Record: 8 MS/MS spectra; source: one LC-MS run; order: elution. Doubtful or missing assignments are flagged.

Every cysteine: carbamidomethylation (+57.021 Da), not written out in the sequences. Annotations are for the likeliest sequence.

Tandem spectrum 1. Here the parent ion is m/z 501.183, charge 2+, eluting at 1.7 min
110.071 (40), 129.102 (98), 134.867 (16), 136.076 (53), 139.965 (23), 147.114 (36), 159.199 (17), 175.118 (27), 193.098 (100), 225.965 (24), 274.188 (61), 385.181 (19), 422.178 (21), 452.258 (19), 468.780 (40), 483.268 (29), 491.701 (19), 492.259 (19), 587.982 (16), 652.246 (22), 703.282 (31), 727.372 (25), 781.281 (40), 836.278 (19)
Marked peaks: none
Best hit: no reliable match

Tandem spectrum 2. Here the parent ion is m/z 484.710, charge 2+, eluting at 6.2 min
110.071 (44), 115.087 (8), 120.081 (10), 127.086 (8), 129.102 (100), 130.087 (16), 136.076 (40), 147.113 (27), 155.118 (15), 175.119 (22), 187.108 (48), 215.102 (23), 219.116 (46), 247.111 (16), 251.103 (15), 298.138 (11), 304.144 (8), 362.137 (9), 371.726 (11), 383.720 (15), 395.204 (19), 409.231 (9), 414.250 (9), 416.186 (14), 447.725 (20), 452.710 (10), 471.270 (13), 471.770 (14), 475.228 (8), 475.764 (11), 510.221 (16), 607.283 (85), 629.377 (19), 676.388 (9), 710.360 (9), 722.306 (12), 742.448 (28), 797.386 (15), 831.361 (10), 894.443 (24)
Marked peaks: none
Best hit: none found

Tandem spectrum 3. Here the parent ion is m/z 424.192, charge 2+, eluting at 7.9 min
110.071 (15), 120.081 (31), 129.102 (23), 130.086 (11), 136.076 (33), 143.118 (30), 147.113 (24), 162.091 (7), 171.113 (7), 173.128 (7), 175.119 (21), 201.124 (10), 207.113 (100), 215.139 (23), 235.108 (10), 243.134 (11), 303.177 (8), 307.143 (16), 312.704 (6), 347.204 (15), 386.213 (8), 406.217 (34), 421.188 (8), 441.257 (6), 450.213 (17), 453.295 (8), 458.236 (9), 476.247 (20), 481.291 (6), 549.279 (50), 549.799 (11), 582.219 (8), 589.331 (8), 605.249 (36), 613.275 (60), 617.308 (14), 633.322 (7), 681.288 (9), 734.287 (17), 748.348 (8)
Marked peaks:
175.119 y1
605.249 y5
734.287 y6
243.134 b2
215.139 a2
Best hit: IEDAEDR
How sure: 50%

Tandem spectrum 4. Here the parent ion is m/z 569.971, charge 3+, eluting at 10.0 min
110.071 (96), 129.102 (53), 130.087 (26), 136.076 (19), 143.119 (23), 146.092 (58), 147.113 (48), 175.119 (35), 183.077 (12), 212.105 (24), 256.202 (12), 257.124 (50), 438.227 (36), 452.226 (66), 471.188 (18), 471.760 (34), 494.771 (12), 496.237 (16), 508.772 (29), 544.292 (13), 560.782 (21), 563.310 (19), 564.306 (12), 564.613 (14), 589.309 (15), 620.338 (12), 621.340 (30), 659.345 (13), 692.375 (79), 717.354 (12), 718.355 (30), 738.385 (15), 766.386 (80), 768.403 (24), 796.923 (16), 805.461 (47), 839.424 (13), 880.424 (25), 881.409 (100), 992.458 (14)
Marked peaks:
175.119 y1
621.340 y5
692.375 y6
805.461 y7
471.760 y8++
766.386 b6
452.226 b7++
508.772 b8++
544.292 b9++
110.071 Imm-H
136.076 Imm-Y
Best hit: LREETHHLASYVPR
How sure: 90%
Bonds covered: 5 of 13
Stretches of unproven order: L1-H6, S10-P13

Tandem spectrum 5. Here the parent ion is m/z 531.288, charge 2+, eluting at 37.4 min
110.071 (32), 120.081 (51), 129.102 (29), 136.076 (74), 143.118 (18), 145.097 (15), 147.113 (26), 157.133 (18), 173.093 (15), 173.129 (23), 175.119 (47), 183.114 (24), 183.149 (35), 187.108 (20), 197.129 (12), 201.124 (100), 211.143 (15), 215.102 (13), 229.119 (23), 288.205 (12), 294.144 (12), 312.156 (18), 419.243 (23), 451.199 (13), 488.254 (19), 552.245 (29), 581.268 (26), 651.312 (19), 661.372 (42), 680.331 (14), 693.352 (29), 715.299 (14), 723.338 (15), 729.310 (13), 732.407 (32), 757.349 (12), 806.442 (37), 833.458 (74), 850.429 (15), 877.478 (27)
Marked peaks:
175.119 y1
288.205 y2
419.243 y3
661.372 y5
732.407 y6
833.458 y7
229.119 b2
312.156 b3-H2O
201.124 a2
Best hit: EVTAELMLR
How sure: 95%
Bonds covered: 6 of 8
Stretches of unproven order: E1-V2, E5-L6

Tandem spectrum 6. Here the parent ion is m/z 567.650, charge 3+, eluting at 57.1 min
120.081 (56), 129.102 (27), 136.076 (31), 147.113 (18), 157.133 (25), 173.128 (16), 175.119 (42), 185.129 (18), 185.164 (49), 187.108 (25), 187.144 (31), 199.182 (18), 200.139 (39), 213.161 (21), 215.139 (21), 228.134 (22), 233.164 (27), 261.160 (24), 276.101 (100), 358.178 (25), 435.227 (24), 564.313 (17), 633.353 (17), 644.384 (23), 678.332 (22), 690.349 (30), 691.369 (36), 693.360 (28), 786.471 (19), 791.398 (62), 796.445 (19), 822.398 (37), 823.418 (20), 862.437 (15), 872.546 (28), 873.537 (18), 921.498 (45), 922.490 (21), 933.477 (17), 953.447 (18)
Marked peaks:
175.119 y1
435.227 y3
678.332 y5
791.398 y6
862.437 y7
933.477 y8
185.129 b2
693.360 y14-H2O++
157.133 a2
228.134 internal AVG
136.076 Imm-Y
Best hit: ALLAVGSGVAALQDPYR
How sure: 90%
Bonds covered: 7 of 16
Protein: Ubiquinone biosynthesis protein COQ4 homolog, mitochondrial (COQ4, A0A8D2ZQK2)
Protein positions: 77-93
Stretches of unproven order: A1-L2, L3-V9, Q13-D14, P15-Y16

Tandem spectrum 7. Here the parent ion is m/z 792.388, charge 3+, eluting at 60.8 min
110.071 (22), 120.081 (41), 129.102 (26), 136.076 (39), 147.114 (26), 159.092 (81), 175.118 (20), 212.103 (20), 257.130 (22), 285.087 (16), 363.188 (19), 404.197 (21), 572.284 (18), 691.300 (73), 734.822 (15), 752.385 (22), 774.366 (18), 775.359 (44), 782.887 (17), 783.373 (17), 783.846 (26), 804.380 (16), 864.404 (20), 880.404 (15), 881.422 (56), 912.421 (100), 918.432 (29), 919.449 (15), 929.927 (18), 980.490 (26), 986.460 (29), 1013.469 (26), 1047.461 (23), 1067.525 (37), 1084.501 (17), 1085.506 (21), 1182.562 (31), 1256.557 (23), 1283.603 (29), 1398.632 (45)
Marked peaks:
175.118 y1
691.300 y6
804.380 y7
918.432 y8
1047.461 y9
880.404 y16-NH3++
Best hit: LKDEIAEVTSEIENLGSNEER
How sure: 90%
Bonds covered: 5 of 20
Stretches of unproven order: L1-I12, G16-E20

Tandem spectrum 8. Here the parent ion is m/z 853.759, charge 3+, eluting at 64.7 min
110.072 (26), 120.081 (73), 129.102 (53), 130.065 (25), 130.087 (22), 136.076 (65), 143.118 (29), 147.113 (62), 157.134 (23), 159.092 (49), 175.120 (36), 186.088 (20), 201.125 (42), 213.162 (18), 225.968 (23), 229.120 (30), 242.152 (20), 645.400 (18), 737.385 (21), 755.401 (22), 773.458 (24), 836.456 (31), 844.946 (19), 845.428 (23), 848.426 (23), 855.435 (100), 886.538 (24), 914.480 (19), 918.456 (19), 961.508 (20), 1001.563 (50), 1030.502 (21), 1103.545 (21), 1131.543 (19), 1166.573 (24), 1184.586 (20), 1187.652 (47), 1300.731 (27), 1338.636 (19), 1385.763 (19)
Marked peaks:
147.113 y1
645.400 y6
773.458 y7
886.538 y8
1001.563 y9
1187.652 y10
1300.731 y11
129.102 y1-H2O
130.087 y1-NH3
159.092 Imm-W
Best hit: SQDSTQGEANLQLWDLQSGQLIK
How sure: 90%
Bonds covered: 7 of 22
Stretches of unproven order: S1-Q12, S18-I22

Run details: Sampled organism(s): Scophthalmus maximus. Experimental condition: material: liver lipid droplets; time: 48 hours post-injection; treatment: PBS injection (control). Proteolysis: trypsin. Peptides were fragmented with HCD and the spectra were recorded on Q Exactive HF.